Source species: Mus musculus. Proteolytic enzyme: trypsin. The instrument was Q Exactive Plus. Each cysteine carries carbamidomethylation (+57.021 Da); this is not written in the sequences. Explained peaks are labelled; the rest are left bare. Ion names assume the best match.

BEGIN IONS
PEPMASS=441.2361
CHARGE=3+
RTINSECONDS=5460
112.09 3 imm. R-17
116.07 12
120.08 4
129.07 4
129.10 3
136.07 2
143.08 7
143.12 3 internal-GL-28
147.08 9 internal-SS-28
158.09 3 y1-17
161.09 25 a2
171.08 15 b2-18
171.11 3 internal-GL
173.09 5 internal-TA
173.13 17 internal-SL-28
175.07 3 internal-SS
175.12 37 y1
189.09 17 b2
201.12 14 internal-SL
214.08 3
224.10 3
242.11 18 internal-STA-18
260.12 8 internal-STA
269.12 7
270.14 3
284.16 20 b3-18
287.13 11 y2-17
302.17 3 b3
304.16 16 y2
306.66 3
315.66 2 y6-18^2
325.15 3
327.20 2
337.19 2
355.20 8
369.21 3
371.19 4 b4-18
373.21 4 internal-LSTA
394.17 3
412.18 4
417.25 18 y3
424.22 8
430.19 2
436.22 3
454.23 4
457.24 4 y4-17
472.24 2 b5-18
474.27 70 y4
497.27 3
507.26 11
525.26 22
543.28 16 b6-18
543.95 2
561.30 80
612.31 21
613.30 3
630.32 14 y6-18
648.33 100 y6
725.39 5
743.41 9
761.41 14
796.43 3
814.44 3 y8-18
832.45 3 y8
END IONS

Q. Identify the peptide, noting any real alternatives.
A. TSLSTALSSGLER
Confidence: secure, 99%
Other candidates: none in contention

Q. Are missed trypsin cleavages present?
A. No, none.